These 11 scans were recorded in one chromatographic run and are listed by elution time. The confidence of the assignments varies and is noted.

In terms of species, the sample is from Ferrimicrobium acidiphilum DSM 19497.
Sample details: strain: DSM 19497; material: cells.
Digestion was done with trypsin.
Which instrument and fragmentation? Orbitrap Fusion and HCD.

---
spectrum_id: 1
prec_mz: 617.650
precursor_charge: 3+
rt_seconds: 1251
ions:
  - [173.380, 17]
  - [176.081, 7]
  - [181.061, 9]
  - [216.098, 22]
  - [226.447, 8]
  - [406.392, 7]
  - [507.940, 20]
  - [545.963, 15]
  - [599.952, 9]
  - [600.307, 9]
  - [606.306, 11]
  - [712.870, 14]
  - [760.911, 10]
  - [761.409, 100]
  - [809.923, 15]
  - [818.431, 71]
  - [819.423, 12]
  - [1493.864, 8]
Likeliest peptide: SQNPAQ(+0.98)ADKAHAEITLR
Estimated probability: 45%
Runners-up: none found
Peak annotations: y14++ 761.409; y15++ 818.431; b2+ 216.098; y14+++ 507.940; y15-NH3++ 809.923; y13++ 712.870

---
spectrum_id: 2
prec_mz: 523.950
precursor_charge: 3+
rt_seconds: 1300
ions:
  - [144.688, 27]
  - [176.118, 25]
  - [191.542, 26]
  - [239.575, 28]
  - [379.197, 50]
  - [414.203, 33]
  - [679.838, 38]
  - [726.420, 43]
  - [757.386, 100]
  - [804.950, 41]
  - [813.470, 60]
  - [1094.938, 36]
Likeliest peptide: RVLAGTQSPEAGEVR
Estimated probability: 60%
Runners-up: none found
Peak annotations: y7+ 757.386; b8+ 813.470; y7++ 379.197; b7+ 726.420; y8-NH3++ 414.203

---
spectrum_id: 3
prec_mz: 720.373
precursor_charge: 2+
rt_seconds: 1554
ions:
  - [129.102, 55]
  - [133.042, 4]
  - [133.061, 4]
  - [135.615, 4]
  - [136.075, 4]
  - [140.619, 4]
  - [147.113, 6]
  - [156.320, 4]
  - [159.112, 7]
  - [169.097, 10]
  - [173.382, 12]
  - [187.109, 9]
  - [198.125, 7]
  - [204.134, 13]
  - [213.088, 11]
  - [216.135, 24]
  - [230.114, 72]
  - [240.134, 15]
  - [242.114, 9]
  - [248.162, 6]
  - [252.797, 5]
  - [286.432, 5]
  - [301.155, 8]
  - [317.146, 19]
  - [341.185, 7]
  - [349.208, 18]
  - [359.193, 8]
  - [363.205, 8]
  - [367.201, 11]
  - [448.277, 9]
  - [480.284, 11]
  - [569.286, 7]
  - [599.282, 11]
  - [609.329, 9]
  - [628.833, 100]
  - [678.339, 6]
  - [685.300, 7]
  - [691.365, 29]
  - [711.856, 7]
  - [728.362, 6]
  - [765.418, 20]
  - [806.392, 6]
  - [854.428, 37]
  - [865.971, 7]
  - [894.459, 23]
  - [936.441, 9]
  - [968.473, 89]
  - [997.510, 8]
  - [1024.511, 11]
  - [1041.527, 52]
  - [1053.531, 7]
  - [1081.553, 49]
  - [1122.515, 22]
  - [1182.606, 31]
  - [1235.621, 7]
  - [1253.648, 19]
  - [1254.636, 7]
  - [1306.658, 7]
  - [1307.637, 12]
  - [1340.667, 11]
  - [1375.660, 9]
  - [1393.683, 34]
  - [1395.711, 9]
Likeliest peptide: VSATLNYNQ(+0.98)VTTK
Estimated probability: 55%
Runners-up: VSATLNYN(+0.98)QVTTK, probability 45%
Same sequence; the site is what is uncertain.
Protein match: Flagellar M-ring protein (fliF, A0A0D8FWE5)
Peak annotations for the leading candidate: y8+ 968.473; y1-H2O+ 129.102; y9+ 1081.553; y7+ 854.428; y10+ 1182.606; y6+ 691.365; y11+ 1253.648; y3+ 349.208; b3-H2O+ 240.134; y12+ 1340.667; b2-H2O+ 169.097; b2+ 187.109; y4+ 448.277; b4+ 359.193; a2+ 159.112; y11-H2O+ 1235.621; p-NH3++ 711.856; b6-NH3+ 569.286; b4-H2O+ 341.185; y2+ 248.162; y1+ 147.113; Imm-Y 136.075

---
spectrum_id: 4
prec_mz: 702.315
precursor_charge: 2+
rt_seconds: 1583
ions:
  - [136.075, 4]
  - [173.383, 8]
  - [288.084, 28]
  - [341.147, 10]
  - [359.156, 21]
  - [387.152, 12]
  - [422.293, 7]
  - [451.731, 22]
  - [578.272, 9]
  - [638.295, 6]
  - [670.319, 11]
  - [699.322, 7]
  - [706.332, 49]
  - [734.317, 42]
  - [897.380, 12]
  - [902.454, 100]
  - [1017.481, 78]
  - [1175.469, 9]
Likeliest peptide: DDGVDPVGAC(+57.02)VGSR
Estimated probability: 90%
Runners-up: none found
Explained intensity: 73%; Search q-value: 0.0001; Protein match: Transcription termination/antitermination protein NusA (nusA, A0A0D8FWS4)
Peak annotations: y9+ 902.454; y10+ 1017.481; y7+ 706.332; b3+ 288.084; y9++ 451.731; a4+ 359.156; b4+ 387.152; y5+ 578.272

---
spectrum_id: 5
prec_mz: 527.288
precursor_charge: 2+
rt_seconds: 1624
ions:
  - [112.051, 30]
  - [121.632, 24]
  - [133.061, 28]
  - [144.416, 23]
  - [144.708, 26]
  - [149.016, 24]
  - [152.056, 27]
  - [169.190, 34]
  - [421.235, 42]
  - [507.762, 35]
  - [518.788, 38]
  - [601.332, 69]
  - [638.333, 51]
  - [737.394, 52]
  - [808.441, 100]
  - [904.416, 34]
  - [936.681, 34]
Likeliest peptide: HLAAGSTVALN
Estimated probability: 85%
Runners-up: none found
Explained intensity: 35%; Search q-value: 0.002; Protein match: Penicillin-binding protein PbpB (pbpB1, A0A0D8FXR8)
Peak annotations: b9+ 808.441; b8+ 737.394; b7+ 638.333; y1+ 133.061

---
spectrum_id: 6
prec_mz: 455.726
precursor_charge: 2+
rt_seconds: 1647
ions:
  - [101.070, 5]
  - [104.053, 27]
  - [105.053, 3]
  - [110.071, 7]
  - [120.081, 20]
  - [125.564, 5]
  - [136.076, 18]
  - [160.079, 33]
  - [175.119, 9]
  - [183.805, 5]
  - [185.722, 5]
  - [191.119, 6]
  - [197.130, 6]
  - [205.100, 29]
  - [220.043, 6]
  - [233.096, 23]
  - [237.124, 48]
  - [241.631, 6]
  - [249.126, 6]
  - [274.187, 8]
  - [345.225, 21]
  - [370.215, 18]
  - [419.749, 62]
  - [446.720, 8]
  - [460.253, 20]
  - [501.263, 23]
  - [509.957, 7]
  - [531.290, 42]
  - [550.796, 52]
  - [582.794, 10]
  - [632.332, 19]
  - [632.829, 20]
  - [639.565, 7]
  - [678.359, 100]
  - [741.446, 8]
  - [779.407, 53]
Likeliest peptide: MTFADVAR
Estimated probability: 99%
Runners-up: none found
Explained intensity: 48%; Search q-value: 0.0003; Protein match: Cell wall synthesis protein Wag31 (FEAC_18950, A0A0D8FTG4)
Peak annotations: y6+ 678.359; y7+ 779.407; y5+ 531.290; a2+ 205.100; Imm-M 104.053; b2+ 233.096; y3+ 345.225; Imm-F 120.081; y4+ 460.253; y1+ 175.119; p-H2O++ 446.720; internal TF 249.126

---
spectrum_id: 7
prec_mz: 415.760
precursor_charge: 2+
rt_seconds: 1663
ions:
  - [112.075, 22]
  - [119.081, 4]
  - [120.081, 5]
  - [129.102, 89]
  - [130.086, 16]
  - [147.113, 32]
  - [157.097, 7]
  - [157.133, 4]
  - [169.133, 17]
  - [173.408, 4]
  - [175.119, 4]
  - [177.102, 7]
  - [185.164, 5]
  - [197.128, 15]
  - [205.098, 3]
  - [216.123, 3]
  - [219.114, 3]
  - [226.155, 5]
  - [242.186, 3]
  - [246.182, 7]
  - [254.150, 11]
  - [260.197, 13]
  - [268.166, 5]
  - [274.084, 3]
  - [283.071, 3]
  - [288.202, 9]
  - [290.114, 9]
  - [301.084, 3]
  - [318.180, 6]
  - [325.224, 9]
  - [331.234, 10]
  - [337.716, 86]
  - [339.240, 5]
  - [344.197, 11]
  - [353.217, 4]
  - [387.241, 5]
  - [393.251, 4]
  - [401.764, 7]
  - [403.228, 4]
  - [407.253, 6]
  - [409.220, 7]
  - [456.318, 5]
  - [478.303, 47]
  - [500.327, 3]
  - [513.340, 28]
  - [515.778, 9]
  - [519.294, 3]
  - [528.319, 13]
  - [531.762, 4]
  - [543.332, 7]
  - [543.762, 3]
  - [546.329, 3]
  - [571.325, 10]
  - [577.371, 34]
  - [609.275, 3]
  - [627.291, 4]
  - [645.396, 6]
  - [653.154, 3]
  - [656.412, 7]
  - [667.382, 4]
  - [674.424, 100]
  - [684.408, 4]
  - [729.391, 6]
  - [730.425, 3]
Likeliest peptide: (+27.99)-KPVFALK
Estimated probability: 90%
Runners-up: none found
Explained intensity: 72%; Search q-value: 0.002; Protein match: Cytochrome c oxidase subunit 1 (ctaD2, A0A0D8FS82)
Peak annotations: y6+ 674.424; a1+ 129.102; y6++ 337.716; y4+ 478.303; y5+ 577.371; y1+ 147.113; internal PV-CO 169.133; y1-NH3+ 130.086; internal PV 197.128; y2+ 260.197; internal PVFAL 528.319; b2+ 254.150; internal PVF 344.197; b5+ 571.325; y3+ 331.234; a3+ 325.224; b1+ 157.097; a6+ 656.412; a5+ 543.332; internal VFA 318.180; a2+ 226.155; Imm-F 120.081; b3+ 353.217; b6+ 684.408; b6-NH3+ 667.382; internal FA 219.114; y2-H2O+ 242.186

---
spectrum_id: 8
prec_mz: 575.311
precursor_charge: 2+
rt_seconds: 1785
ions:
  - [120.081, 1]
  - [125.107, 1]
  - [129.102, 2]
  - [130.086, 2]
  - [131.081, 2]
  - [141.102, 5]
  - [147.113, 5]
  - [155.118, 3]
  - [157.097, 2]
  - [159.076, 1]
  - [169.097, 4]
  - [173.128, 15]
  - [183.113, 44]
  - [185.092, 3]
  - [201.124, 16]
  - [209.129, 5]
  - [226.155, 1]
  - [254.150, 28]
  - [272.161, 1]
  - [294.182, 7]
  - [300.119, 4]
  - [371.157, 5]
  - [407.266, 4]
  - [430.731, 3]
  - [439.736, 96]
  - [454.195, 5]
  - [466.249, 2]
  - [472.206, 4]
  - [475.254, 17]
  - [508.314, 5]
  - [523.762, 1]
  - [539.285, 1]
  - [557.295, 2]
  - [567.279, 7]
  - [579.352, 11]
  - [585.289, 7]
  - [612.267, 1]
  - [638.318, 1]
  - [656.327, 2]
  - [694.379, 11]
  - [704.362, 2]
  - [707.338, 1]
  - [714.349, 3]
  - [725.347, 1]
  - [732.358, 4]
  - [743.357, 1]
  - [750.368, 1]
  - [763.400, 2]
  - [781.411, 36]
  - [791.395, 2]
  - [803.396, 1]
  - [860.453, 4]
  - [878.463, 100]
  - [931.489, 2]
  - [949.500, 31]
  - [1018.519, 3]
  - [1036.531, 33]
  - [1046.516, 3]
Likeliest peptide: LSAPSDATLFK
Estimated probability: 99%
Runners-up: none found
Explained intensity: 92%; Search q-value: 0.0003; Protein match: Heme-binding protein A (hbpA, A0A0D8FTQ9)
Peak annotations: y8+ 878.463; y8++ 439.736; b2-H2O+ 183.113; y7+ 781.411; y10+ 1036.531; y9+ 949.500; b3-H2O+ 254.150; y9++ 475.254; b2+ 201.124; a2+ 173.128; y5+ 579.352; y6+ 694.379; y2+ 294.182; internal PSDATL 585.289; y4+ 508.314; y1+ 147.113; internal APSD 371.157; internal AP-CO 141.102; y3+ 407.266; internal AP 169.097; internal PSD 300.119; y8-H2O+ 860.453; internal PSDAT 472.206; internal PS 185.092; y10-H2O+ 1018.519; y8-H2O++ 430.731; y7-H2O+ 763.400; y9-H2O++ 466.249; y1-H2O+ 129.102; internal SA-CO 131.081; internal PS-CO 157.097; y9-H2O+ 931.489; y1-NH3+ 130.086; b8-H2O+ 725.347; internal SA 159.076; b3+ 272.161; Imm-F 120.081; b8+ 743.357

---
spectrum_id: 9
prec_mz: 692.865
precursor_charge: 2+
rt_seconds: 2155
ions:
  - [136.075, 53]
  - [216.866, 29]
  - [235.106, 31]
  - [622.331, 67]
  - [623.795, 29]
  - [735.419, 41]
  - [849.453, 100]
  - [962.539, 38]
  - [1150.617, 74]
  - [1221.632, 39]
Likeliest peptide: YASTLNISFNVR
Estimated probability: 90%
Runners-up: none found
Explained intensity: 81%; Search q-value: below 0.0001; Protein match: Cytochrome bc1 complex cytochrome b subunit (qcrB, A0A0D8FWC6)
Peak annotations: y7+ 849.453; y10+ 1150.617; y5+ 622.331; Imm-Y 136.075; y6+ 735.419; y8+ 962.539; b2+ 235.106

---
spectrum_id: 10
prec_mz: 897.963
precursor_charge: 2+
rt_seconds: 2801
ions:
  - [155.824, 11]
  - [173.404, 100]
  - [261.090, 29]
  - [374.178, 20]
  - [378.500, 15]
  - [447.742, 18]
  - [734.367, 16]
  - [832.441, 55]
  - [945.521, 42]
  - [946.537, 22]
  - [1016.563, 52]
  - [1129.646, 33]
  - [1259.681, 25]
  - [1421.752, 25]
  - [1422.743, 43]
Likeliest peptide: EMIYELAIVDLTDAAK
Estimated probability: 90%
Runners-up: none found
Explained intensity: 51%; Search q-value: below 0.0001; Protein match: Transaldolase (tal, A0A0D8FYC5)
Peak annotations: y8+ 832.441; y10+ 1016.563; y9+ 945.521; y11+ 1129.646; b2+ 261.090; y13+ 1421.752; b3+ 374.178

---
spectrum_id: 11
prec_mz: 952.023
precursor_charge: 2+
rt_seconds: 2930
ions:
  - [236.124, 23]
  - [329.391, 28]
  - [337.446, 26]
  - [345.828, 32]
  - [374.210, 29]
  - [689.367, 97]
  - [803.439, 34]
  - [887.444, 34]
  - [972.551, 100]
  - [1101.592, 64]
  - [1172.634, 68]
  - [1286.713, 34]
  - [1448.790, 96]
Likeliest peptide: LMPIYLAQ(+0.98)GLLPSNPFK
Estimated probability: 90%
Runners-up: none found
Explained intensity: 68%; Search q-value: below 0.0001; Protein match: Pyruvate, phosphate dikinase (ppdK, A0A0D8FS54)
Peak annotations: y9+ 972.551; y6+ 689.367; y13+ 1448.790; y11+ 1172.634; b10+ 1101.592; y3-NH3+ 374.210